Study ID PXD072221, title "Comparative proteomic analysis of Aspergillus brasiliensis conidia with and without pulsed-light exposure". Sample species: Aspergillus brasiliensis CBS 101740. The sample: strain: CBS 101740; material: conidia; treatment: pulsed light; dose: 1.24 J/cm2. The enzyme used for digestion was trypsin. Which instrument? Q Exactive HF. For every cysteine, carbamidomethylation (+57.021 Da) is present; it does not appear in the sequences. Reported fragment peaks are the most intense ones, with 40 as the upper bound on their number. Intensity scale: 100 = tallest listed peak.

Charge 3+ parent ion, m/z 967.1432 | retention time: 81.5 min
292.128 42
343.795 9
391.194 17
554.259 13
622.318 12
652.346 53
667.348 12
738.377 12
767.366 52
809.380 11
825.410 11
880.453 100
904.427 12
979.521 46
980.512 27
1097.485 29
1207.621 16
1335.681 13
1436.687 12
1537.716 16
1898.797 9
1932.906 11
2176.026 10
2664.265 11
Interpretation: GAYVYLASDASTYTTGADLVIDGGYTVR (prob. 0.90)
Modifications: none
Theoretical neutral mass: 2898.3923 Da
Precursor error: +5.3 ppm
Intensity explained: 69%
Bond coverage: 12 of 27
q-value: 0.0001
From protein: L-xylulose reductase (ASPBRDRAFT_46084, A0A1L9UB81)
Position in protein: 278-305
Species: Aspergillus brasiliensis
Order not fixed by the main ion series: G1-Y3, D9-T15, G16-A17, D18-L19, G23-R28
Annotation:
292.128  b3
391.194  b4
554.259  b5
652.346  y6
667.348  b6
738.377  b7
767.366  y7
825.410  b8
880.453  y8
979.521  y9
1207.621  y11
1335.681  y13